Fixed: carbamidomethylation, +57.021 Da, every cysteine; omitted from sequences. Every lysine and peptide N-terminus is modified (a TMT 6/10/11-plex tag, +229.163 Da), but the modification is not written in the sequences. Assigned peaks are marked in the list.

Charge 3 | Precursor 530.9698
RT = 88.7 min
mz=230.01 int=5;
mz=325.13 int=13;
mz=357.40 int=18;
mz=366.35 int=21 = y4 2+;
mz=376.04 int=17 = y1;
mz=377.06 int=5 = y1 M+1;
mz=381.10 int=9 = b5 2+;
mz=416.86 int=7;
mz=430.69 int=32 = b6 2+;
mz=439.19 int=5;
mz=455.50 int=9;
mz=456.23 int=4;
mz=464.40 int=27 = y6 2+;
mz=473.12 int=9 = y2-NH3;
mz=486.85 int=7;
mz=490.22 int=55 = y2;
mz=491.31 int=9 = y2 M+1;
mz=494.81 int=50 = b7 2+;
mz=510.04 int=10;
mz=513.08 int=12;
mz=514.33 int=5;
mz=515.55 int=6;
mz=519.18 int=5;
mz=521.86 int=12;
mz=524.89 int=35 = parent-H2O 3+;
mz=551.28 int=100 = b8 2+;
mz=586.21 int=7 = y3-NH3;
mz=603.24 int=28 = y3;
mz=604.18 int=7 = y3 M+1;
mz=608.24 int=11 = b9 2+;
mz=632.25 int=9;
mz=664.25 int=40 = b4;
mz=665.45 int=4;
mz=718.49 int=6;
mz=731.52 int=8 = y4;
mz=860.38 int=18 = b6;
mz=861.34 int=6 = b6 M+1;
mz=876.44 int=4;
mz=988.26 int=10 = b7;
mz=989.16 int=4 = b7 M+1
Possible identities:
#1 SESMPVQLNK	0.99
Formula: C63[13C]8H121N15[15N]2O21S
Monoisotopic mass: 1589.8853 Da
Error: +1.4 ppm
Bond coverage: 6 of 9
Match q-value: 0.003
Measured neutral mass: 1589.888 Da

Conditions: The study covers Homo sapiens and Mus musculus. The digest was prepared with trypsin. Method used for fragmentation: CID. Low-resolution MS/MS; allow 0.5 m/z on fragment masses.